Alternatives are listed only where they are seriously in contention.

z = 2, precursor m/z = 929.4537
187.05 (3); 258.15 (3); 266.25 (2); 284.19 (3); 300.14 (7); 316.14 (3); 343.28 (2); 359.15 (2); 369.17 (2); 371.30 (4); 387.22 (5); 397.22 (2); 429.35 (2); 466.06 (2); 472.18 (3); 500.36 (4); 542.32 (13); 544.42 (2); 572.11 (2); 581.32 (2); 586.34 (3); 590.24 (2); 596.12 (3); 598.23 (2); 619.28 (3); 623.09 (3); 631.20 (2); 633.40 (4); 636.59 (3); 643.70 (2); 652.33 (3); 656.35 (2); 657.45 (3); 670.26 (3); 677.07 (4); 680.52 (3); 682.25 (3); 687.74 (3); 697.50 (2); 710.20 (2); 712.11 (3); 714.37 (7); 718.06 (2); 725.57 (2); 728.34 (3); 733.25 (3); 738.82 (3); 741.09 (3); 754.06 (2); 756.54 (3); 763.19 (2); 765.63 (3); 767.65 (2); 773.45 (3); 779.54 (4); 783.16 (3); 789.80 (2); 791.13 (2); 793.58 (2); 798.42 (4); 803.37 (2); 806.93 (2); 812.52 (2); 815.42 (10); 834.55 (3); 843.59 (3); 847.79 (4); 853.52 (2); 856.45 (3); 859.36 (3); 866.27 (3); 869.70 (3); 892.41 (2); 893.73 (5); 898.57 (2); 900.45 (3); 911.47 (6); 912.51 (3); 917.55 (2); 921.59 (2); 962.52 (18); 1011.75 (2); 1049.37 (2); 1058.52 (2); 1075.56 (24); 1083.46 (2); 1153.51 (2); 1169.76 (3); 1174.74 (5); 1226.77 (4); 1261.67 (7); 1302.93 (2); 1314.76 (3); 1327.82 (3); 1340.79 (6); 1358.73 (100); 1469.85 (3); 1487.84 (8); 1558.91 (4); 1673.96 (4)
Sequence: IADAEPSVLFTGDGFYR
Match confidence: 99%
Bond coverage: 11 of 16; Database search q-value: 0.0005; Precursor neutral mass: 1856.893 Da; Stretches of unproven order: I1-D3, G14-R17
Ion assignments: 1358.73 -> y12+, 1075.56 -> y9+, 962.52 -> y8+, 542.32 -> y4+, 815.42 -> y7+, 1487.84 -> y13+, 1261.67 -> y11+, 300.14 -> b3+, 714.37 -> y6+, 1340.79 -> y12-H2O+, 1174.74 -> y10+, 798.42 -> y7-NH3+, 500.36 -> b5+, 371.30 -> b4+, 1558.91 -> y14+, 657.45 -> y5+, 1469.85 -> y13-H2O+, 343.28 -> a4+, 1058.52 -> y9-NH3+, 656.35 -> a7+

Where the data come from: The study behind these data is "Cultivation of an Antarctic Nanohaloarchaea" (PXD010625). Protease for the digest: trypsin. Instrument = Orbitrap Fusion Lumos. Fragment m/z values are accurate only to about 0.5.